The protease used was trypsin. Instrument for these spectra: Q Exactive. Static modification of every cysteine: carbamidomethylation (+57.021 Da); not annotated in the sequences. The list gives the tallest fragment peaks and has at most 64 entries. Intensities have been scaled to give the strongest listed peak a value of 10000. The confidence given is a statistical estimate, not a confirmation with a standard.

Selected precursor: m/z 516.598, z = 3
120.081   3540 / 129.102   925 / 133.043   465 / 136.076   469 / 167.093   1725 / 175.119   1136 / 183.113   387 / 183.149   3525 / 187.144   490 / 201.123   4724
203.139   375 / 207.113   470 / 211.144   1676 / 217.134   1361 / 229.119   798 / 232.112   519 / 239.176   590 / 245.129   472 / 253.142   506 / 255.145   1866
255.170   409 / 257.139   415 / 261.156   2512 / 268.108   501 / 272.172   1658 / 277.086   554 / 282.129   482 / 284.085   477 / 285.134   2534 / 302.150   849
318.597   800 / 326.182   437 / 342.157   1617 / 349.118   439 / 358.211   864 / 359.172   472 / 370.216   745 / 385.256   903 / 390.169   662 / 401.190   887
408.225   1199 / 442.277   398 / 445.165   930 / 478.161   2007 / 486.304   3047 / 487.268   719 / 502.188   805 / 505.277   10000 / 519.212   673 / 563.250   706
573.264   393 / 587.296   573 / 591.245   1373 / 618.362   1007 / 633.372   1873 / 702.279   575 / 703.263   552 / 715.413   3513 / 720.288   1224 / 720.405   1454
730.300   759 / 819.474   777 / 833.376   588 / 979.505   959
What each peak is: 261.156 y3 +GGK, 408.225 y4 +F, 505.277 y5 +P, 253.142 y5(2+), 618.362 y6 +L, 715.413 y7 +P, 358.211 y7(2+), 349.118 b3 +NSM(+15.99), 478.161 b4 +E, 591.245 b5 +I, 720.288 b6 +E, 833.376 b7 +I, 129.102 y1-H2O, 702.279 b6-H2O, 703.263 b6-NH3, 979.505 b9-CH4SO, 563.250 a5, 302.150 int. PFG, 359.172 int. PFGG, 390.169 int. M(+15.99)EI, 519.212 int. M(+15.99)EIE, 120.081 F immonium
Potential peptides:
1. NSM(+15.99)EIEIPLPFGGK (confidence 99%)
Elemental formula: C69H110N16O22S
Theoretical neutral mass: 1546.7701 Da
Bonds covered: 9 of 13
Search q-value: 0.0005
Neutral mass: 1546.772 Da